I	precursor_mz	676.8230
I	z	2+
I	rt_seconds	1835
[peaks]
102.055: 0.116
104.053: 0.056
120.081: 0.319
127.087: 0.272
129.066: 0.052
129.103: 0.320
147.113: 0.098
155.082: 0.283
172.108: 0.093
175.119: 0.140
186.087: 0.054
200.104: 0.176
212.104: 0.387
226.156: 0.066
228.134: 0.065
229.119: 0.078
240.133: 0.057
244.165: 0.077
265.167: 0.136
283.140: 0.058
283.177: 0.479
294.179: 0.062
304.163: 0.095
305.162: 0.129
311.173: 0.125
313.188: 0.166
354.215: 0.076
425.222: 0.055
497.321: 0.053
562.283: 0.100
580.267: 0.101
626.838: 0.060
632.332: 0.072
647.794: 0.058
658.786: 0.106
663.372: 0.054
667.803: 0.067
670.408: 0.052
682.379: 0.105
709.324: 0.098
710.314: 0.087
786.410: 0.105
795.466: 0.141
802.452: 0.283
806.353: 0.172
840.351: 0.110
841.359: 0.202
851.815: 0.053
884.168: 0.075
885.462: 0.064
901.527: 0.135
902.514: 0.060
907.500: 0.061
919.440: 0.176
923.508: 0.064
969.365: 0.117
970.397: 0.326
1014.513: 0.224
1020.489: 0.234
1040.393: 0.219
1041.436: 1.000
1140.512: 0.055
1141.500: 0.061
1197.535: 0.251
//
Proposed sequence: AGGFTLEDHMFK (99%)
Mods: none
Chemical formula: C61H89N15O18S
Share of listed intensity explained: 30%
Cleavages seen: 9 of 11
Protein match: Glutamate synthase domain-containing protein 2 (SAMN02745219_02632, A0A1M6JKA8)
Position in protein: 378-389
Neutral mass: 1351.631 Da
Interpreted peaks: b10-H2O 1041.436; y1-H2O 129.103; immonium F 120.081; y8 1020.489; y7 919.440; y6 806.353; immonium E 102.055; y4 562.283; y1 147.113; y2 294.179; immonium M 104.053; y3 425.222; b3 186.087; b2 129.066

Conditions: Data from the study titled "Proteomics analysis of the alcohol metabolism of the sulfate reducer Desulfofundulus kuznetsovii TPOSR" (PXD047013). This one is from Desulfofundulus sp. TPOSR. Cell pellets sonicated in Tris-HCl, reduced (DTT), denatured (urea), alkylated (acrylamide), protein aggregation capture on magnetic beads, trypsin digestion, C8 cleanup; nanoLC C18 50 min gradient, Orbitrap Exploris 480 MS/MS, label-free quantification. Digested with trypsin. Instrument: Orbitrap Exploris 480 (fragmentation by HCD).